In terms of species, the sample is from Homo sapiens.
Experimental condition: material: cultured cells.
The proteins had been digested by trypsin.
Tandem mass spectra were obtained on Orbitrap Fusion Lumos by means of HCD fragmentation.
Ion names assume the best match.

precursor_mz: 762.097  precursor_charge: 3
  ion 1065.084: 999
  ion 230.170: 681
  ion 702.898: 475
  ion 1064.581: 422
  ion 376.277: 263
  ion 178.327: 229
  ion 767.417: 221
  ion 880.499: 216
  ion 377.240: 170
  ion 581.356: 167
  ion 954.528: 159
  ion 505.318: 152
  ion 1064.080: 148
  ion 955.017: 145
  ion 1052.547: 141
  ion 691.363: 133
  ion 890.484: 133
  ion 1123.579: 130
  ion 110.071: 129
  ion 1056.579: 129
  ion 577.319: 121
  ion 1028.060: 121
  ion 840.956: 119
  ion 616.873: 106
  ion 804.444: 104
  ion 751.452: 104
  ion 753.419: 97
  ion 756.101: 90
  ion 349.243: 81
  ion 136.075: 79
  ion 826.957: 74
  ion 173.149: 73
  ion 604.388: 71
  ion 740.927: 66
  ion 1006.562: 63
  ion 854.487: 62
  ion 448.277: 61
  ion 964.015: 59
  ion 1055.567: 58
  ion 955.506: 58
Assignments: 376.277 [y_1]; 505.318 [y_2]; 604.388 [y_3]; 751.452 [y_4]; 880.499 [y_5]; 1052.547 [y_7]; 1123.579 [y_8]; 740.927 [y_9++]; 854.487 [y_11++]; 954.528 [y_13++]; 377.240 [b_1]; 448.277 [b_2]; 577.319 [b_3]; 691.363 [b_4]; 804.444 [b_5]; 581.356 [b_6++]; 616.873 [b_7++]; 702.898 [b_9++]; 767.417 [b_10++]; 840.956 [b_11++]; 890.484 [b_12++]; 955.017 [b_13++]; 349.243 [a_1]; 756.101 [prec-H2O+++]; 230.170 [tag ion]
Proposed peptide: (+229.16)-FAENLK(+229.16)AGDEFVEK(+229.16), very strong
Modifications: a TMT 6/10/11-plex tag on the N-terminus, a TMT 6/10/11-plex tag on K6 and a TMT 6/10/11-plex tag on K14
Explained intensity: 60%
Bonds covered: 12 of 13
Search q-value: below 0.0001
Source protein: Hydroxyacyl-coenzyme A dehydrogenase, mitochondrial (HADH, Q16836)
Neutral mass: 2283.269 Da
Residues whose order the peaks leave open: G8-D9